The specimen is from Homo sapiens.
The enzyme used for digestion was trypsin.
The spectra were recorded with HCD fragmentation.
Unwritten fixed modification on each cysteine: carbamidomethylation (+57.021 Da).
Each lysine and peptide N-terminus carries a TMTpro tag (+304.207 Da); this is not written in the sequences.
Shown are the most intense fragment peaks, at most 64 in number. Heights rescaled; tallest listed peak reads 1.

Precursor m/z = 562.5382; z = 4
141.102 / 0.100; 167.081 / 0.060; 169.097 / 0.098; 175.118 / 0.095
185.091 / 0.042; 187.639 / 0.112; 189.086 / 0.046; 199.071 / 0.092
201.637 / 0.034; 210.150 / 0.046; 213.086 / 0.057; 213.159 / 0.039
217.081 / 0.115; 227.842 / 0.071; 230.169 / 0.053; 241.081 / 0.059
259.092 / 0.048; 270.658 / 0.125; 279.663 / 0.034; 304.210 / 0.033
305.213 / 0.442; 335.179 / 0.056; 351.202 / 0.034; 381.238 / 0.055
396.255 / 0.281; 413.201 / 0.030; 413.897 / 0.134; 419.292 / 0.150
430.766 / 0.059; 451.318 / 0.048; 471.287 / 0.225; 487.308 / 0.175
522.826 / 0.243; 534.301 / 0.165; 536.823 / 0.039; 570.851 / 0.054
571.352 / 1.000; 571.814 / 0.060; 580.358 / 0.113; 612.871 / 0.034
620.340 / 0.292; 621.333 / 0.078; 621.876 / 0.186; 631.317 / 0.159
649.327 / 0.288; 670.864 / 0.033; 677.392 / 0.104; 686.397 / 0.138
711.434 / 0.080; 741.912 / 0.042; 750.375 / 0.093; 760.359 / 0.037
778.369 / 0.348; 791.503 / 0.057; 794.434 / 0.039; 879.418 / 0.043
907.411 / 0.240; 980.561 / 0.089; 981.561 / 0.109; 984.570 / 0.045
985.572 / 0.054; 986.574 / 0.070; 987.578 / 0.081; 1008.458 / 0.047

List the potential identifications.
PCSEETPAIS(+79.97)PSKR (confidence 0.99)

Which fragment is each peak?
571.352: y(8)-H3PO4++, 305.213: intact tag, 778.369: b(4), 620.340: y(8)++, 649.327: b(3), 396.255: y(4)++, 522.826: y(7)-H3PO4++, 907.411: b(5), 621.876: y(9)-H3PO4++, 487.308: y(6)-H3PO4++, 534.301: a(2), 631.317: b(3)-H2O, 686.397: y(10)-H3PO4++, 413.897: y(8)+++, 217.081: SE internal, 141.102: PA-CO internal, 169.097: PA internal, 175.118: y(1), 750.375: a(4), 199.071: SE-H2O internal, 621.333: a(3), 571.814: y(7)++, 167.081: PS-H2O internal, 241.081: EE-H2O internal, 430.766: y(5)-H3PO4++, 791.503: y(4), 259.092: EE internal, 1008.458: b(6), 189.086: SE-CO internal, 879.418: a(5), 185.091: PS internal, 794.434: y(12)-H3PO4++, 760.359: b(4)-H2O, 670.864: y(9)++, 304.210: y(2)++